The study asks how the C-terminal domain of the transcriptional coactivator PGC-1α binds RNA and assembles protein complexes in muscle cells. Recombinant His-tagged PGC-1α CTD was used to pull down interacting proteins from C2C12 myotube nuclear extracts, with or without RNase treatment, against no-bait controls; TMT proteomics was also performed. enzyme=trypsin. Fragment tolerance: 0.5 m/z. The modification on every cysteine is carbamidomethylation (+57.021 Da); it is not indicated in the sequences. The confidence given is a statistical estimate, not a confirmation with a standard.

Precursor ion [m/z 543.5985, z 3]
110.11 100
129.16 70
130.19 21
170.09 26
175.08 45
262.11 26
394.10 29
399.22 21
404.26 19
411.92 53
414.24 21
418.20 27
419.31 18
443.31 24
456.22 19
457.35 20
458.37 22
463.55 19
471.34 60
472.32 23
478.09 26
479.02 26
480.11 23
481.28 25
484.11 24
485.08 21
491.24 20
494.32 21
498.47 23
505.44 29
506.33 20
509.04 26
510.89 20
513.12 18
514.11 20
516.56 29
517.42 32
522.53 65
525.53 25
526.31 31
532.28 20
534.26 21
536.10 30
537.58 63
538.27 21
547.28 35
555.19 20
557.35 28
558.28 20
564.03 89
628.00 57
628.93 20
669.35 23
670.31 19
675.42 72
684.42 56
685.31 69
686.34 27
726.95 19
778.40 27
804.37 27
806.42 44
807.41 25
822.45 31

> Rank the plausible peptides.
NM[Oxidation]LKGQHEKEAGDR
Confidence: 0.99
Also possible: none found

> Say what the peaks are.
mz,ion
110.11,imm. H
175.08,y1
262.11,b2
418.20,y4
471.34,y8++
532.28,a5
537.58,precursor-H2O+++
547.28,y5
564.03,y10++
628.00,y11++
675.42,y6
684.42,y12++
804.37,y7

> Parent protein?
PC4 and SFRS1-interacting protein (Psip1, Q99JF8), residues 299 to 312.

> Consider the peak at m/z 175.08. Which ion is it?
That peak, m/z 175.08, is y1: the last residue (R), charge 1+.